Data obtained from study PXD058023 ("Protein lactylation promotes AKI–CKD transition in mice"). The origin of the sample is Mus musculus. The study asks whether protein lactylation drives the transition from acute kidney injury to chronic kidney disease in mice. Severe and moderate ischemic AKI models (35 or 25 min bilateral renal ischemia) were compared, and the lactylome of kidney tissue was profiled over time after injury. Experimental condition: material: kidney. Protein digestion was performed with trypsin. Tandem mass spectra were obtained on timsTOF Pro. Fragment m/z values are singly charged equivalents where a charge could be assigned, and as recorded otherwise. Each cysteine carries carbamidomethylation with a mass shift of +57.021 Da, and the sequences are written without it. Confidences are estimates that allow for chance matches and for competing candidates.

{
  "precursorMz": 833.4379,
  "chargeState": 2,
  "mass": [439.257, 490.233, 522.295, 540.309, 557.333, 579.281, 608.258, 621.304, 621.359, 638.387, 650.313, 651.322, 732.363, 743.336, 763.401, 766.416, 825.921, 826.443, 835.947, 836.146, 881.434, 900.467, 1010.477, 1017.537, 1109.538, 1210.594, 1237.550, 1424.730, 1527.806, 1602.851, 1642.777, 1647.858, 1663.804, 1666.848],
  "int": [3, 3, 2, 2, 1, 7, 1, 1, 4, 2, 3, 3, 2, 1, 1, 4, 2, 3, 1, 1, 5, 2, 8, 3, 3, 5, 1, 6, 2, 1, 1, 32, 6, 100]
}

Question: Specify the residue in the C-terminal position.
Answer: K, lysine.

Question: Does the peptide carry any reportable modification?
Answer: Yes. Reportable: hydroxyisobutyrylation on K3.

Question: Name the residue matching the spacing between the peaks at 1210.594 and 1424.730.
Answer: They sit 214.136 apart, and that matches lysine (K) with hydroxyisobutyrylation (residue mass 214.132).

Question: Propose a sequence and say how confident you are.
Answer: QLK[hydroxyisobutyryl]TVEDYQTLNK 90%

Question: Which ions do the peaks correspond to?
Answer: y_8 at 1010.477 | y_11 at 1424.730 | y_10 at 1210.594 | y_7 at 881.434 | y_6 at 766.416 | b_3-NH3 at 439.257 | y_9 at 1109.538 | b_4-NH3 at 540.309 | b_5-H2O at 638.387 | b_7 at 900.467 | b_4 at 557.333

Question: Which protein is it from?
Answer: GDH/6PGL endoplasmic bifunctional protein (H6pd, Q8CFX1), residues 107 to 119.